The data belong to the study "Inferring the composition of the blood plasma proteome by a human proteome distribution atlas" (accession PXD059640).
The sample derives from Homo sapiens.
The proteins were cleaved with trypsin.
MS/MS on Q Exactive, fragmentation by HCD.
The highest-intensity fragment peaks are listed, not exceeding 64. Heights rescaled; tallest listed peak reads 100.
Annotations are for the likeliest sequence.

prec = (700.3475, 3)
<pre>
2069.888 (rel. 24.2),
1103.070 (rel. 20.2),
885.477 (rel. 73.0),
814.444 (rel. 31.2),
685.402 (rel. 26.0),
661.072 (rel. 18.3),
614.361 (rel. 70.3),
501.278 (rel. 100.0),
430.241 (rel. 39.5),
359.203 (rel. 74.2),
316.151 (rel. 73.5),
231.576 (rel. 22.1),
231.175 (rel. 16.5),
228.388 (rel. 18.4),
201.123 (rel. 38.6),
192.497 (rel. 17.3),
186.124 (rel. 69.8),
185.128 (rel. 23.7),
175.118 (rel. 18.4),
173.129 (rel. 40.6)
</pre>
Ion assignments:
175.118  y1 +R
359.203  y3 +PS
430.241  y4 +A
501.278  y5 +A
614.361  y6 +L
685.402  y7 +A
814.444  y8 +E
885.477  y9 +A
201.123  b2 +SL
316.151  b3 +D
173.129  a2
185.128  internal AI
Suggested sequence: SLDVGEEGDQAIAEALAAPSR
Estimated confidence: 99%
Modifications: none
Elemental formula: C87H143N25O35
Monoisotopic mass: 2098.0178 Da
Precursor error: +1.3 ppm
Bonds covered: 10 of 20
Source protein: Glutathione synthetase (GSS, P48637)
Species: Homo sapiens
Measured neutral mass: 2098.021 Da
Cleavage: one end was not made by the enzyme